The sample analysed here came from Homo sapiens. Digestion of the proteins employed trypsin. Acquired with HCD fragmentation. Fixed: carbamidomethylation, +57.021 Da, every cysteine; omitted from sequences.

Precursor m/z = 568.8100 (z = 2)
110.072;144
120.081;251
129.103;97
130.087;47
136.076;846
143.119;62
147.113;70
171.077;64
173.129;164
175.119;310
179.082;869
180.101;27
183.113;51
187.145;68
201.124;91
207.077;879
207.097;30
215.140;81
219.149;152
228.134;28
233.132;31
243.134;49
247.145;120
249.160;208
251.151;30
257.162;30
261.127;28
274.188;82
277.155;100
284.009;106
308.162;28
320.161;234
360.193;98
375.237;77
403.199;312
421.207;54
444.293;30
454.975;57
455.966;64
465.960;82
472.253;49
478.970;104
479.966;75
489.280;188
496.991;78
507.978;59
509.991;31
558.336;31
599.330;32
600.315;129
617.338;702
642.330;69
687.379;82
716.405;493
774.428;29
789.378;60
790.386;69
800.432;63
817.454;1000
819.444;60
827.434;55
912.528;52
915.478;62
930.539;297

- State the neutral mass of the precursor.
  Applying (m/z − 1.00728) × 2 yields 1135.605 Da.

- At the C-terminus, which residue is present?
  Arginine (R)

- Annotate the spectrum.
  136.076: imm Y, 173.129: int TV-CO, 175.119: y1+, 179.082: a1+, 183.113: int TV-H2O, 187.145: int LT-CO, 201.124: int TV, 207.077: b1+, 215.140: int LT, 228.134: int VQ, 257.162: y2-NH3+, 274.188: y2+, 320.161: b2+, 375.237: y3+, 403.199: b3-H2O+, 421.207: b3+, 472.253: y4-NH3+, 489.280: y4+, 599.330: y5-H2O+, 600.315: y5-NH3+, 617.338: y5+, 716.405: y6+, 800.432: y7-NH3+, 817.454: y7+, 912.528: y8-H2O+, 930.539: y8+

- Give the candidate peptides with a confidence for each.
  (carb)-YLTVQNTVR, 99%

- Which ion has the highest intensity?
  That peak, m/z 817.454, is y7+: the last 7 residues (TVQNTVR), charge 1+.

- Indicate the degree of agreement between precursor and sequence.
  Error +6.0 ppm vs. calculated m/z 568.8066.

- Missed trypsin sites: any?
  No missed sites.